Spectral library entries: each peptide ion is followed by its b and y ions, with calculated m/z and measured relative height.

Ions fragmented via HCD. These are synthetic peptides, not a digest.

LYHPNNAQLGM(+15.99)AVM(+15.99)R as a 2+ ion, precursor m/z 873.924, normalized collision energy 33
• 175.119 / 5 [y1]
• 277.155 / 2 [b2]
• 322.154 / 2 [y2]
• 414.214 / 100 [b3]
• 421.223 / 1 [y3]
• 492.260 / 2 [y4]
• 618.795 / 1 [y11 2+]
• 625.309 / 1 [b5]
• 628.298 / 1 [b11 2+]
• 639.295 / 1 [y5]
• 667.321 / 11 [y12 2+]
• 696.317 / 5 [y6]
• 735.851 / 13 [y13 2+]
• 739.352 / 2 [b6]
• 809.401 / 3 [y7]
• 817.382 / 1 [y14 2+]
• 937.459 / 3 [y8]
• 938.448 / 3 [b8]
• 1008.497 / 1 [y9]
• 1051.532 / 2 [b9]
• 1108.553 / 5 [b10]
• 1122.539 / 3 [y10]
• 1236.582 / 2 [y11]
• 1333.635 / 23 [y12]
• 1470.694 / 1 [y13]

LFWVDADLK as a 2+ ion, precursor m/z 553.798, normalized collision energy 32
• 147.113 / 11 [y1]
• 260.197 / 31 [y2]
• 261.160 / 27 [b2]
• 375.224 / 9 [y3]
• 423.721 / 2 [y7 2+]
• 446.261 / 22 [y4]
• 497.256 / 2 [y8 2+]
• 561.288 / 38 [y5]
• 660.356 / 51 [y6]
• 846.436 / 100 [y7]
• 993.504 / 14 [y8]

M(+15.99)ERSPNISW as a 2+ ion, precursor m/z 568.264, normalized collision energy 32
• 205.097 / 70 [y1]
• 277.085 / 6 [b2]
• 292.129 / 85 [y2]
• 366.161 / 32 [b6 2+]
• 422.703 / 10 [b7 2+]
• 433.186 / 3 [b3]
• 466.219 / 8 [b8 2+]
• 520.218 / 6 [b4]
• 731.314 / 100 [b6]
• 844.398 / 67 [b7]
• 859.442 / 25 [y7]
• 931.430 / 49 [b8]
• 988.485 / 6 [y8]

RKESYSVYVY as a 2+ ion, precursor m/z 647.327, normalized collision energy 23
• 182.081 / 13 [y1]
• 281.150 / 28 [y2]
• 425.725 / 12 [b7 2+]
• 444.213 / 7 [y3]
• 501.278 / 1 [b4]
• 507.256 / 74 [b8 2+]
• 556.790 / 100 [b9 2+]
• 664.341 / 5 [b5]
• 751.373 / 5 [b6]
• 850.442 / 35 [b7]
• 1013.505 / 64 [b8]
• 1112.573 / 16 [b9]

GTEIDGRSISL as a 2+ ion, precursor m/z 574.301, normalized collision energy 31
• 132.102 / 8 [y1]
• 159.076 / 11 [b2]
• 219.134 / 14 [y2]
• 288.119 / 15 [b3]
• 632.373 / 18 [y6]
• 747.400 / 100 [y7]
• 816.385 / 4 [b8]
• 860.484 / 37 [y8]
• 929.469 / 7 [b9]
• 989.526 / 14 [y9]

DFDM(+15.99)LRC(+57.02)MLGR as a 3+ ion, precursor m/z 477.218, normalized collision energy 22
• 175.119 / 2 [y1]
• 232.140 / 2 [y2]
• 263.103 / 8 [b2]
• 345.224 / 3 [y3]
• 378.130 / 3 [b3]
• 396.702 / 6 [y6 2+]
• 453.244 / 9 [y7 2+]
• 476.265 / 2 [y4]
• 526.762 / 10 [y8 2+]
• 584.275 / 100 [y9 2+]
• 636.296 / 3 [y5]
• 657.809 / 3 [y10 2+]